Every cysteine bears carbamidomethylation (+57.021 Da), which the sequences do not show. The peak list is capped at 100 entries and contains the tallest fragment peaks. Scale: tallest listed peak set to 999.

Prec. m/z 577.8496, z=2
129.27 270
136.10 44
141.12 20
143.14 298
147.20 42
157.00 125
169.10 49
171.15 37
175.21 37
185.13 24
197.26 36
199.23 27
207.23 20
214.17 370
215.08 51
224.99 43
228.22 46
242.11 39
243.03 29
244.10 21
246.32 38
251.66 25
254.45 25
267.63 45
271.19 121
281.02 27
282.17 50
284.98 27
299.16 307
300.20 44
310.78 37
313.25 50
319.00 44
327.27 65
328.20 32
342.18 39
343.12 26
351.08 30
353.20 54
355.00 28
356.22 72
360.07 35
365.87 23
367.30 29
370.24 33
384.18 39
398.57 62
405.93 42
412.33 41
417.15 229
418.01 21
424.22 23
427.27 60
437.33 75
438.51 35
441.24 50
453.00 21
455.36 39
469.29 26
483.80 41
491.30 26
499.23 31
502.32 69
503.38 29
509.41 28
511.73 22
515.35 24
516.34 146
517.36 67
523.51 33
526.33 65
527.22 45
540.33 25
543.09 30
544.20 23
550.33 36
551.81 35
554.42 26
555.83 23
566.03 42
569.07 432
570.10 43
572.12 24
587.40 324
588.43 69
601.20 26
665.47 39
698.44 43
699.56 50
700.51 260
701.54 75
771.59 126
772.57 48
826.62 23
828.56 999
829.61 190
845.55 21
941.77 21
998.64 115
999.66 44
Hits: {"GVGIGALAVGNVK": "99%"}
Modifications: none
Chemical formula: C51H91N15O15
Calculated mass: 1153.6819 Da
Bond coverage: 10 of 12
Order taken from the database: G1-V2, G10-N11
Annotated peaks: 129.27: a(2) or y(1)-H2O, 147.20: y(1), 157.00: b(2), 214.17: b(3), 228.22: y(2)-H2O, 246.32: y(2), 299.16: a(4), 327.27: b(4), 384.18: b(5), 417.15: y(4), 418.01: y(4) 13C, 437.33: b(6)-H2O, 455.36: b(6), 516.34: y(5), 517.36: y(5) 13C, 550.33: b(7)-H2O, 569.07: p-H2O 2+, 587.40: y(6), 588.43: y(6) 13C, 700.51: y(7), 701.54: y(7) 13C, 771.59: y(8), 772.57: y(8) 13C, 828.56: y(9), 829.61: y(9) 13C, 998.64: y(11), 999.66: y(11) 13C

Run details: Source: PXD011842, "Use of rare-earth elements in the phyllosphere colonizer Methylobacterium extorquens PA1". The sample was prepared from Methylorubrum extorquens PA1. The sample: strain: PA1; material: bacterial cells; setting: in planta (Arabidopsis thaliana phyllosphere). Enzymatic digestion was performed using trypsin. The spectra come from Orbitrap Fusion, and fragmentation was by HCD. Low-resolution MS/MS; allow 0.5 m/z on fragment masses.